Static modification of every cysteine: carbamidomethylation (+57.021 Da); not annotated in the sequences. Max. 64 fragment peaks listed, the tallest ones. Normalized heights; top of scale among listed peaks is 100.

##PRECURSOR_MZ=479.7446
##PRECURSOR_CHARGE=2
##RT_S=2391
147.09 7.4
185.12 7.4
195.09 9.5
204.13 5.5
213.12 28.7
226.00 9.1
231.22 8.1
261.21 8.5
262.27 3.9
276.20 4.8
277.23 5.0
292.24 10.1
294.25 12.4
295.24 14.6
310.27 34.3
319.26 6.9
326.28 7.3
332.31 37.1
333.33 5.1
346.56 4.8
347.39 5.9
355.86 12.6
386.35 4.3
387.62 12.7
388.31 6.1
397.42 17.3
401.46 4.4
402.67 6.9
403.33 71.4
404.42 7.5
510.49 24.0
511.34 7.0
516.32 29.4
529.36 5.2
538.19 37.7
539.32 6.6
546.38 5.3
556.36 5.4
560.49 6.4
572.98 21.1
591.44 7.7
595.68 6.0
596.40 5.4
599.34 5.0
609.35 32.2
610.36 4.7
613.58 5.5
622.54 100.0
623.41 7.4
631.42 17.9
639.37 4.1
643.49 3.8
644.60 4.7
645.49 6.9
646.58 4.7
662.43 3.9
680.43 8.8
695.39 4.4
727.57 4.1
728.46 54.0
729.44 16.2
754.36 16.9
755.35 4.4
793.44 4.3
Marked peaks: 147.09 -> y1, 213.12 -> b2-18, 231.22 -> b2, 261.21 -> y2, 310.27 -> b3-18, 332.31 -> y3, 355.86 -> y7-18(2+), 386.35 -> y4-17, 403.33 -> y4, 404.42 -> y4 M+1, 516.32 -> y5, 556.36 -> b5, 599.34 -> a6, 609.35 -> b6-18, 610.36 -> b6-18 M+1, 631.42 -> y6, 680.43 -> b7-18, 728.46 -> y7, 729.44 -> y7 M+1
Best candidate: ETPDLAANK
Reliability: confident, 99%
Modified residues: none
Precursor mass error: -2.2 ppm
Share of listed intensity explained: 46%
Bonds covered: 7 of 8
Organism: Bdellovibrio bacteriovorus
Observed mass: 957.475 Da

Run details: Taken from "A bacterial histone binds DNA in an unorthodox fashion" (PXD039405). Conditions of this sample: organism: Bdellovibrio bacteriovorus; material: cells; extract: sucrose gradient top fraction (soluble cytosolic proteins); method: LTQ Orbitrap Velos, CID, 120 min stepped gradient. Proteins were subjected to digestion with trypsin. Fragmentation type: CID. Fragment tolerance: 0.5 m/z.